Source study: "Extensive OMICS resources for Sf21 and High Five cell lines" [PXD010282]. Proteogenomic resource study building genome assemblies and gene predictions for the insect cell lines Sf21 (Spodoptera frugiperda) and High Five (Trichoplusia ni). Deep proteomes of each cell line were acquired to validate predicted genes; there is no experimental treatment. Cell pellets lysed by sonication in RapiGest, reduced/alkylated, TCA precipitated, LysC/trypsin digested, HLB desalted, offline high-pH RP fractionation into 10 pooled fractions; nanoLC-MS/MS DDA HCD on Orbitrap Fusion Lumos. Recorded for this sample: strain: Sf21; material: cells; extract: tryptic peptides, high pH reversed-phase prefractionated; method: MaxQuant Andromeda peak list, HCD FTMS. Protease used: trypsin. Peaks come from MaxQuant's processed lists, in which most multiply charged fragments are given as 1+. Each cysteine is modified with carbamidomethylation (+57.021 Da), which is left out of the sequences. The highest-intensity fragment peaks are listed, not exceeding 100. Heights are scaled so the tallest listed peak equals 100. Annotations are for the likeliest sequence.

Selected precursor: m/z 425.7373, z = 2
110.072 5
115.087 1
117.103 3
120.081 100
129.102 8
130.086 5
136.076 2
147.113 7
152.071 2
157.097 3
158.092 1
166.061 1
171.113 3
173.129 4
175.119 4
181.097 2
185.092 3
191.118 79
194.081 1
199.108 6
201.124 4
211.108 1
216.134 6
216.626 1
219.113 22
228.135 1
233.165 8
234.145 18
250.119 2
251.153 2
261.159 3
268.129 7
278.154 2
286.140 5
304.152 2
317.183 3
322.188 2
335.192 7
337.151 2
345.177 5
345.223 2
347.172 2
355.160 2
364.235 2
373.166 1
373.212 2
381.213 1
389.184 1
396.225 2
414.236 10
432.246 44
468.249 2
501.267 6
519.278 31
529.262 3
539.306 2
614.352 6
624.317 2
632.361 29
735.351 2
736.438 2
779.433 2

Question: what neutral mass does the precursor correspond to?
849.460 Da, the result of (m/z minus 1.00728) times 2.

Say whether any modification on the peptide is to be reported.
No modifications to list.

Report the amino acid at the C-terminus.
K, lysine.

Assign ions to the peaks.
y_1	147.11
y_2	234.15
y_3	335.19
y_4	432.25
y_4 2+	216.63
y_5	519.28
y_6	632.36
y_7	779.43
b_2	219.11
y_1-H2O	129.10
y_1-NH3	130.09
y_2-H2O	216.13
y_3-H2O	317.18
y_4-H2O	414.24
y_5-H2O	501.27
y_6-H2O	614.35
y_7-H2O 2+	381.21
a_2	191.12
int SP-CO	157.10
int PT-CO	171.11
int LS-CO	173.13
int PT-H2O	181.10
int SP	185.09
int PT	199.11
int LS	201.12
int FL-CO	233.17
int FL	261.16
int SPT-H2O	268.13
int SPT	286.14
imm F	120.08

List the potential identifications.
#1 AFLSPTSK	99%

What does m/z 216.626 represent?
Ion: y_4 2+. m/z: 216.626. Corresponds to the last 4 residues (PTSK), charge 2+.

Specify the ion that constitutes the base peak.
Peak m/z 120.081 -> imm F: the immonium ion of phenylalanine.

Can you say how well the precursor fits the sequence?
m/z calculated: 425.7371. Resulting error: +0.5 ppm.